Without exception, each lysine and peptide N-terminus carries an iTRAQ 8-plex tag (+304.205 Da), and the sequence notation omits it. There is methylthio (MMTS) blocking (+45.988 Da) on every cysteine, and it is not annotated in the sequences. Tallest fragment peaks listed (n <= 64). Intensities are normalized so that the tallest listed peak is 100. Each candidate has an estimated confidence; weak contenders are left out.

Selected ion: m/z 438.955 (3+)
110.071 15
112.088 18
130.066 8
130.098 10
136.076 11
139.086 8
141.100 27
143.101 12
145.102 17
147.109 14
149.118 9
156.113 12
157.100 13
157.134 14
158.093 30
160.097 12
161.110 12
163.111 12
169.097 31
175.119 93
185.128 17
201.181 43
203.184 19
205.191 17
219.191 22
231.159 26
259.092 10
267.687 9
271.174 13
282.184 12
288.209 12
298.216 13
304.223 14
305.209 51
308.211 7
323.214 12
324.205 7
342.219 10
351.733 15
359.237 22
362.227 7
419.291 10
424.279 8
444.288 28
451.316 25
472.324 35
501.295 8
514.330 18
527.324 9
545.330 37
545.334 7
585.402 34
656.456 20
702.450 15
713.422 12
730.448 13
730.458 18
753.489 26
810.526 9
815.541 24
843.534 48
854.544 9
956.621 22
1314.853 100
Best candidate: RTPALIALR
Confidence: 99%
Modified residues: only the fixed ones; Calculated mass: 1313.8450 Da; Matched intensity: 45%; Backbone bonds with an ion: 7 of 8; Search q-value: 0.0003; Neutral mass: 1313.843 Da
Interpreted peaks:
  175.119 y1
  359.237 y3
  472.324 y4
  585.402 y5
  753.489 y7
  854.544 y8
  231.159 b1²⁺
  730.448 b4
  843.534 b5
  956.621 b6
  514.330 b7²⁺
  158.093 y1-NH3
  271.174 y2-NH3
  545.334 b2-NH3
  713.422 b4-NH3
  702.450 a4
  815.541 a5
  1314.853 prec
  112.088 imm. R-NH3

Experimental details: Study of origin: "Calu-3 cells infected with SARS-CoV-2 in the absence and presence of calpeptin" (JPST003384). The sample comes from Homo sapiens. Experimental condition: strain: Calu-3; material: cells. The peptides result from digestion with trypsin. Spectra were acquired on TripleTOF 5600.